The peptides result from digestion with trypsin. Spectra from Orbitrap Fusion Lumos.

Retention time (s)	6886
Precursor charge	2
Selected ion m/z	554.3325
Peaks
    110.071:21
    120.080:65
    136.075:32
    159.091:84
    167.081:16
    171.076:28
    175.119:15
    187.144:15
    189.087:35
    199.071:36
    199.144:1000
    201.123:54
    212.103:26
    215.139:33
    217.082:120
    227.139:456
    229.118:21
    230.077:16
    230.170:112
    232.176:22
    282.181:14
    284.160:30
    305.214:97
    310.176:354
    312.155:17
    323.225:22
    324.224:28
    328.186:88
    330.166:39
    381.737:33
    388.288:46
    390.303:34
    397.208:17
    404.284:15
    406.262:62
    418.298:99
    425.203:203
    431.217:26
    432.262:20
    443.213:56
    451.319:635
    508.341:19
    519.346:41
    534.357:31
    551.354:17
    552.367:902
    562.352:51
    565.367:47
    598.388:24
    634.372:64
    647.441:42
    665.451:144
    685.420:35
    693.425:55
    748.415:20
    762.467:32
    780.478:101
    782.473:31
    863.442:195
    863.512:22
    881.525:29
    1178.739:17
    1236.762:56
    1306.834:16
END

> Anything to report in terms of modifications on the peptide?
Affirmative: a TMTpro tag on K7.

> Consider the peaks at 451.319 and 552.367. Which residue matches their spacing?
The residue matching the gap of 101.048 is threonine (T), residue mass 101.048.

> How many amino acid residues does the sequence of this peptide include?
It contains 7 residues.

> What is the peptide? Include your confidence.
DLVDITK[+304.2071]
Conf.: 0.98

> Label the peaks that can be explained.
187.144 internal IT-28; 201.123 a2; 215.139 internal IT; 229.118 b2; 305.214 whole tag; 310.176 b3-18; 312.155 internal DIT-18; 328.186 b3; 330.166 internal DIT; 381.737 y4-18^2; 425.203 b4-18; 443.213 b4; 451.319 y1; 534.357 y2-18; 552.367 y2; 647.441 y3-18; 665.451 y3; 762.467 y4-18; 780.478 y4

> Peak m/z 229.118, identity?
Ion b2 is the peak at m/z 229.118: the first 2 residues (DL), charge 1+.

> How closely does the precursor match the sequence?
The expected m/z is 554.3327, making the error -0.3 ppm.